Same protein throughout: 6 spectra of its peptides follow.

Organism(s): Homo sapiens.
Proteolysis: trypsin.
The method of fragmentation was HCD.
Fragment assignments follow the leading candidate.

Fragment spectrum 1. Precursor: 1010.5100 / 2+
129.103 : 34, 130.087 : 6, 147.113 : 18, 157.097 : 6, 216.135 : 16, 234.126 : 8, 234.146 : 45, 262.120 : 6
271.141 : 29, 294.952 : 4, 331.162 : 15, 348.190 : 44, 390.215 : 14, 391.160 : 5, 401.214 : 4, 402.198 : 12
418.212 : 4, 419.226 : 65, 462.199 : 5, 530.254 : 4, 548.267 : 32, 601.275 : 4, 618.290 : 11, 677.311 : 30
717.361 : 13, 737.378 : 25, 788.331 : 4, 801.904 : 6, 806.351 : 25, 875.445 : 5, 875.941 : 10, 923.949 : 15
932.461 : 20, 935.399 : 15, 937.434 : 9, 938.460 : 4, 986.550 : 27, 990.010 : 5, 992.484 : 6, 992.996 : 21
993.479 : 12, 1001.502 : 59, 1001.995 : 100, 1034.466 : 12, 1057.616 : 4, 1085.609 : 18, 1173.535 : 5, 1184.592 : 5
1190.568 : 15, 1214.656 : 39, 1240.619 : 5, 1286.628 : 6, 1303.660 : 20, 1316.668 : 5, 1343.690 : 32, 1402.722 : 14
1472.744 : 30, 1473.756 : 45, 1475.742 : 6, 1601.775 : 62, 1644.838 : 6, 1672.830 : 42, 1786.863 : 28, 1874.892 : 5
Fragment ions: 147.11 = y1, 234.15 = y2, 348.19 = y3, 419.23 = y4, 548.27 = y5, 677.31 = y6, 806.35 = y7, 935.40 = y8, 1034.47 = y9, 1190.57 = y10, 1303.66 = y11, 1402.72 = y12, 1473.76 = y13, 737.38 = y13++, 801.90 = y14++, 875.45 = y15++, 932.46 = y16++, 157.10 = b2, 271.14 = b3, 418.21 = b4, 618.29 = b6, 717.36 = b7, 986.55 = b9, 1085.61 = b10, 1214.66 = b11, 1343.69 = b12, 1472.74 = b13, 1601.78 = b14, 1672.83 = b15, 1786.86 = b16, 130.09 = y1-NH3, 216.14 = y2-H2O, 331.16 = y3-NH3, 401.21 = y4-H2O, 402.20 = y4-NH3, 530.25 = y5-H2O, 1173.54 = y10-NH3, 1286.63 = y11-NH3, 923.95 = y16-NH3++, 129.10 = a2, 390.22 = a4, 1057.62 = a10, 1001.50 = precursor-H2O++, 1002.00 = precursor-NH3++, 234.13 = NF-CO internal, 262.12 = NF internal, 391.16 = NFE internal, 462.20 = NFEA internal, 875.94 = y15++ 13C
ID: GVNFEAVLRVEEEEANSK
Assignment confidence: 99%
Alternatives: none found

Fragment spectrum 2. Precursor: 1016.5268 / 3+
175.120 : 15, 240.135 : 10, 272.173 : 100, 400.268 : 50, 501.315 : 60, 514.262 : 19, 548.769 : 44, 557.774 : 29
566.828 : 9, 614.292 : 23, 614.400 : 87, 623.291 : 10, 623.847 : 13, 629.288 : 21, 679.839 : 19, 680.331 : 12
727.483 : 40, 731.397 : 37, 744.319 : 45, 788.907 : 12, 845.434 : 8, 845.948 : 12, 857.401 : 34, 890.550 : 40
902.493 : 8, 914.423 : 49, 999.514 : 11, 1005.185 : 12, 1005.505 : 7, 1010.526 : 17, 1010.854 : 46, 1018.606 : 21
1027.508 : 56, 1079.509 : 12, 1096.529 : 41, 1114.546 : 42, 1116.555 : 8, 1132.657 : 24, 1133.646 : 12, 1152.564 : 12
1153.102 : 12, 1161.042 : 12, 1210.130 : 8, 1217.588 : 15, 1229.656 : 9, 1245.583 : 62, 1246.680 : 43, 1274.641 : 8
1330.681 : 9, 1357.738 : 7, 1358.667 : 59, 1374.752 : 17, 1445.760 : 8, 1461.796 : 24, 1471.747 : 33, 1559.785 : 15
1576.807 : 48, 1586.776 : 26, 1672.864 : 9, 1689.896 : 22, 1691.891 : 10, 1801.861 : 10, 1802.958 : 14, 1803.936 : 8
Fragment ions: 175.12 = y1, 272.17 = y2, 400.27 = y3, 501.32 = y4, 614.40 = y5, 727.48 = y6, 890.55 = y7, 1018.61 = y8, 1132.66 = y9, 566.83 = y9++, 1246.68 = y10, 623.85 = y10++, 1374.75 = y11, 1461.80 = y12, 731.40 = y12++, 1576.81 = y13, 788.91 = y13++, 1689.90 = y14, 1802.96 = y15, 1210.13 = y21++, 514.26 = b4, 629.29 = b5, 744.32 = b6, 857.40 = b7, 914.42 = b8, 1027.51 = b9, 1114.55 = b10, 557.77 = b10++, 1245.58 = b11, 623.29 = b11++, 1358.67 = b12, 679.84 = b12++, 1471.75 = b13, 1586.78 = b14, 1801.86 = b16, 1079.51 = b19++, 1161.04 = b20++, 1217.59 = b21++, 1229.66 = y10-NH3, 1357.74 = y11-NH3, 1559.79 = y13-NH3, 1672.86 = y14-NH3, 1096.53 = b10-H2O, 548.77 = b10-H2O++, 614.29 = b11-H2O++, 999.51 = a9, 1010.53 = precursor-H2O+++, 1010.85 = precursor-NH3+++
ID: REVEDDLGLSMLIDSQNNQYILTKPR
Assignment confidence: 99%
Alternatives: none found

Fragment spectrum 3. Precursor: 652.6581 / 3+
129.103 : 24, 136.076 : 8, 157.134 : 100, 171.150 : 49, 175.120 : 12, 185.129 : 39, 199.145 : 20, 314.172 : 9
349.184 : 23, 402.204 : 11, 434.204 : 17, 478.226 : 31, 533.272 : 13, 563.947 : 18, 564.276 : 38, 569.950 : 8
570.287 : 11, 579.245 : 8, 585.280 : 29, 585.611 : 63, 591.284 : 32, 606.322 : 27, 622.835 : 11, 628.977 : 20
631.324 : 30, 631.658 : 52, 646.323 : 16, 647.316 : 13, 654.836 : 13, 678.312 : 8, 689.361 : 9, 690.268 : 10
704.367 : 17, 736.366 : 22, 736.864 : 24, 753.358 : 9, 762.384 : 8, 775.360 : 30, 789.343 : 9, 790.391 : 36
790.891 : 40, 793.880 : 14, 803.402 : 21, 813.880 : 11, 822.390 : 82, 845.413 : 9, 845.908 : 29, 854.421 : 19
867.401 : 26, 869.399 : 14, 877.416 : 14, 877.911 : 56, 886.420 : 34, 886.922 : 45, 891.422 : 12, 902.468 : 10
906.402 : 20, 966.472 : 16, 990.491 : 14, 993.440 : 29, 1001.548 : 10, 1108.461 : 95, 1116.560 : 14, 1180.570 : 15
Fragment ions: 175.12 = y1, 349.18 = y3, 478.23 = y4, 606.32 = y5, 753.36 = y6, 867.40 = y7, 434.20 = y7++, 966.47 = y8, 533.27 = y9++, 1180.57 = y10, 654.84 = y11++, 736.37 = y12++, 793.88 = y13++, 822.39 = y14++, 886.42 = y15++, 591.28 = y15+++, 628.98 = y16+++, 185.13 = b2, 891.42 = b8, 990.49 = b9, 689.36 = y6-CH4SO, 803.40 = y7-CH4SO, 402.20 = y7-CH4SO++, 902.47 = y8-CH4SO, 622.84 = y11-CH4SO++, 646.32 = y11-NH3++, 704.37 = y12-CH4SO++, 790.39 = y14-CH4SO++, 813.88 = y14-NH3++, 854.42 = y15-CH4SO++, 877.42 = y15-H2O++, 877.91 = y15-NH3++, 157.13 = a2, 631.32 = precursor-CH4SO+++, 314.17 = DVV internal, 136.08 = imm(Y), 631.66 = precursor-CH4SO+++ 13C, 736.86 = y12++ 13C, 790.89 = y14-CH4SO++ 13C, 886.92 = y15++ 13C
ID: ALQGDYKDVVNM(+15.99)KESSR
Assignment confidence: 99%
Alternatives: none found

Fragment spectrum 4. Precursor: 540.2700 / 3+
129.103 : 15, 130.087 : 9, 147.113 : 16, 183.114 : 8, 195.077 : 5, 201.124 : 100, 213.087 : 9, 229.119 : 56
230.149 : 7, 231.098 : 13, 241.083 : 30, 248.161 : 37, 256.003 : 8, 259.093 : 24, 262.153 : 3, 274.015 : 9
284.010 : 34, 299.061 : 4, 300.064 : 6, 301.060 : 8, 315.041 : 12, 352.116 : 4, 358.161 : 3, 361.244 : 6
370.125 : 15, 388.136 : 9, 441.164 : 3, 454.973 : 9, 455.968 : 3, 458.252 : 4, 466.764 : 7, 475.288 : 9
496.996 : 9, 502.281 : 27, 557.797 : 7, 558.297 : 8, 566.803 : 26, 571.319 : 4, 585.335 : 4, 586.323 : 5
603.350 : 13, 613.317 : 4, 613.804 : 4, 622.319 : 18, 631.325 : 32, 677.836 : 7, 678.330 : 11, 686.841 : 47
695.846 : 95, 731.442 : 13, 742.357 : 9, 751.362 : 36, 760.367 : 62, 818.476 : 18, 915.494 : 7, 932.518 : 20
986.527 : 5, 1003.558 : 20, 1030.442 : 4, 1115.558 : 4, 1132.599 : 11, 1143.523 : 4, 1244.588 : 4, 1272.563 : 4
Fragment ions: 147.11 = y1, 248.16 = y2, 361.24 = y3, 475.29 = y4, 603.35 = y5, 731.44 = y6, 818.48 = y7, 932.52 = y8, 466.76 = y8++, 1003.56 = y9, 502.28 = y9++, 1132.60 = y10, 566.80 = y10++, 631.33 = y11++, 695.85 = y12++, 760.37 = y13++, 229.12 = b2, 358.16 = b3, 129.10 = y1-H2O, 130.09 = y1-NH3, 230.15 = y2-H2O, 585.34 = y5-H2O, 586.32 = y5-NH3, 915.49 = y8-NH3, 986.53 = y9-NH3, 557.80 = y10-H2O++, 622.32 = y11-H2O++, 686.84 = y12-H2O++, 751.36 = y13-H2O++, 201.12 = a2, 231.10 = EE-CO internal, 241.08 = EE-H2O internal, 259.09 = EE internal, 370.13 = EEE-H2O internal, 388.14 = EEE internal, 558.30 = y10-H2O++ 13C
ID: VEEEEANSKQNITK
Assignment confidence: 99%
Alternatives: none found

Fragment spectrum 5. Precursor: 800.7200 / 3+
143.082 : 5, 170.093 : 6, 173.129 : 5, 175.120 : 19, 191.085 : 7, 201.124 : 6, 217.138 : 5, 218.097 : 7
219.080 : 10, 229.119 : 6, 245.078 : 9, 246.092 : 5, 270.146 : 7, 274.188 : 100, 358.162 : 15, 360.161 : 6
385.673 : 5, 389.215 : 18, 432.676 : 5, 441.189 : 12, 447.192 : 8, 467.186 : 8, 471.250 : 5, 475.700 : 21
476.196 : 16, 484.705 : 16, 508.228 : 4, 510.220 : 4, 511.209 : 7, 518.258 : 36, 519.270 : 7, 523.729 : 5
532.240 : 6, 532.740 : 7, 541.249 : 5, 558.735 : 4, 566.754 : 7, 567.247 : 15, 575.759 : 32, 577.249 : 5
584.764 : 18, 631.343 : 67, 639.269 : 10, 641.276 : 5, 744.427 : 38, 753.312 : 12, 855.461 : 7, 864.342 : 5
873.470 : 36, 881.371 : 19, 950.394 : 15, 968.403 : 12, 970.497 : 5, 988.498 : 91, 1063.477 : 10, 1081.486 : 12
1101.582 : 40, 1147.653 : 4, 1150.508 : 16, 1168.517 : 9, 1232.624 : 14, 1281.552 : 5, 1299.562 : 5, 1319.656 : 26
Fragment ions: 175.12 = y1, 274.19 = y2, 389.22 = y3, 518.26 = y4, 631.34 = y5, 744.43 = y6, 873.47 = y7, 988.50 = y8, 1101.58 = y9, 1232.62 = y10, 1319.66 = y11, 246.09 = b2, 511.21 = b4, 639.27 = b5, 753.31 = b6, 881.37 = b7, 441.19 = b7++, 968.40 = b8, 484.71 = b8++, 1081.49 = b9, 541.25 = b9++, 1168.52 = b10, 584.76 = b10++, 1299.56 = b11, 855.46 = y7-H2O, 864.34 = b7-NH3, 432.68 = b7-NH3++, 950.39 = b8-H2O, 475.70 = b8-H2O++, 476.20 = b8-NH3++, 1063.48 = b9-H2O, 532.24 = b9-H2O++, 1150.51 = b10-H2O, 575.76 = b10-H2O++, 1281.55 = b11-H2O, 641.28 = b11-H2O++, 218.10 = a2, 173.13 = SL-CO internal, 191.09 = SM-CO internal, 201.12 = SL internal, 219.08 = SM internal, 229.12 = LD internal, 245.08 = DE internal, 358.16 = LDE internal, 360.16 = MLD internal, 447.19 = SMLD internal, 471.25 = LDEI internal, 508.23 = QHQN internal, 532.74 = b9-H2O++ 13C
ID: NMQHQNQSLSMLDEILEDVR
Assignment confidence: 99%
Alternatives: none found

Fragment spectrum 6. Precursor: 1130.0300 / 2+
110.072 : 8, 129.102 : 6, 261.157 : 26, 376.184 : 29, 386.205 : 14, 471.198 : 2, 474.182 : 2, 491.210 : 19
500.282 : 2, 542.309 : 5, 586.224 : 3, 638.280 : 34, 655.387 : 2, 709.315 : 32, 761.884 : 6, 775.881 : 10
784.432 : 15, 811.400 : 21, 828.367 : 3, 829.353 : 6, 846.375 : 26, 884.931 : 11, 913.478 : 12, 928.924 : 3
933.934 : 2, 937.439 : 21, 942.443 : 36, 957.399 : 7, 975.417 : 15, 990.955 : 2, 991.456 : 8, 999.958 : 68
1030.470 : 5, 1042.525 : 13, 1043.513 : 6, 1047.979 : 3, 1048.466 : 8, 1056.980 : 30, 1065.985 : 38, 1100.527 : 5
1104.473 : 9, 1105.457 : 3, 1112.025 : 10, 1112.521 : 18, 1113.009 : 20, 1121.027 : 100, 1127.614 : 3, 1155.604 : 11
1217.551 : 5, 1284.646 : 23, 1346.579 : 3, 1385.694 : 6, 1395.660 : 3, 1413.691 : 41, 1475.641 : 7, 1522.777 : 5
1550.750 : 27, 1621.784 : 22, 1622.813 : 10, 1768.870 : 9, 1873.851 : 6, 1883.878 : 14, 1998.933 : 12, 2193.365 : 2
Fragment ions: 261.16 = y2, 376.18 = y3, 491.21 = y4, 638.28 = y5, 709.32 = y6, 846.38 = y7, 975.42 = y8, 1104.47 = y9, 1217.55 = y10, 1346.58 = y11, 1475.64 = y12, 1873.85 = y15, 937.44 = y15++, 1030.47 = y17++, 1065.99 = y18++, 386.21 = b4, 542.31 = b5, 655.39 = b6, 784.43 = b7, 913.48 = b8, 1042.53 = b9, 1155.60 = b10, 1284.65 = b11, 1413.69 = b12, 1550.75 = b13, 775.88 = b13++, 1621.78 = b14, 811.40 = b14++, 1768.87 = b15, 884.93 = b15++, 1883.88 = b16, 942.44 = b16++, 1998.93 = b17, 999.96 = b17++, 1056.98 = b18++, 129.10 = y1-H2O, 474.18 = y4-NH3, 828.37 = y7-H2O, 829.35 = y7-NH3, 957.40 = y8-H2O, 928.92 = y15-NH3++, 933.93 = b16-NH3++, 990.96 = b17-H2O++, 991.46 = b17-NH3++, 1047.98 = b18-H2O++, 1048.47 = b18-NH3++, 1127.61 = a10, 1385.69 = a12, 1121.03 = precursor-H2O++, 471.20 = HAFD internal, 110.07 = imm(H)
ID: KAADRLEEEIEEHAFDDNK
Assignment confidence: 99%
Alternatives: none found

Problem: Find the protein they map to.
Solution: Transmembrane and coiled-coil domain-containing protein 3 (TMCO3, Q6UWJ1).

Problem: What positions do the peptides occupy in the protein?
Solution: ALQGDYKDVVNMKESSR (120-136), NMQHQNQSLSMLDEILEDVR (169-188), KAADRLEEEIEEHAFDDNK (189-207), GVNFEAVLRVEEEEANSK (211-228), VEEEEANSKQNITK (220-233), REVEDDLGLSMLIDSQNNQYILTKPR (234-259).

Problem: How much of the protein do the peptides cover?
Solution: 105 of 677 residues, which is 16%.